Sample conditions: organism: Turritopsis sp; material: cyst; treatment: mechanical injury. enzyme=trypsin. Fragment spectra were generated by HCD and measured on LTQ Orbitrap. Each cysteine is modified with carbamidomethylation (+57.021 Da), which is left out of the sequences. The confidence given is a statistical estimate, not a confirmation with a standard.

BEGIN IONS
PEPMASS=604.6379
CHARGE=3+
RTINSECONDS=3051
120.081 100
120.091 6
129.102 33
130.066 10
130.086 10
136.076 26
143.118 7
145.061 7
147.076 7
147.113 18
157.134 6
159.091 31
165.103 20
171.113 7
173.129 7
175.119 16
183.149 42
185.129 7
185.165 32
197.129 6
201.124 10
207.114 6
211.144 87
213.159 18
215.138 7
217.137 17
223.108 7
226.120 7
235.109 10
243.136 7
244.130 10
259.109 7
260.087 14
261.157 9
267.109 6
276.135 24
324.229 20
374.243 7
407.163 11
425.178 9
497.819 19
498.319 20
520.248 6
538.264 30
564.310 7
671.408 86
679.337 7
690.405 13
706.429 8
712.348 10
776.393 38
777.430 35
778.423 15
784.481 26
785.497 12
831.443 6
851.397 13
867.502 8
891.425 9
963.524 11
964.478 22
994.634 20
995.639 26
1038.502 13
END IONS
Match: FQLAADKFDPDFIER, 99%
Elemental formula: C84H122N20O25
Calculated mass: 1810.8890 Da
Precursor error: +1.6 ppm
Explained intensity: 20%
Bond coverage: 8 of 14
Residues the ladder does not order: F1-Q2, A4-K7, F12-E14
Explained peaks: 120.081 (F immonium), 776.393 (y6), 276.135 (b2), 175.119 (y1), 1038.502 (y8), 712.348 (y12²⁺), 891.425 (y7), 564.310 (y4), 259.109 (b2-NH3), 679.337 (y5)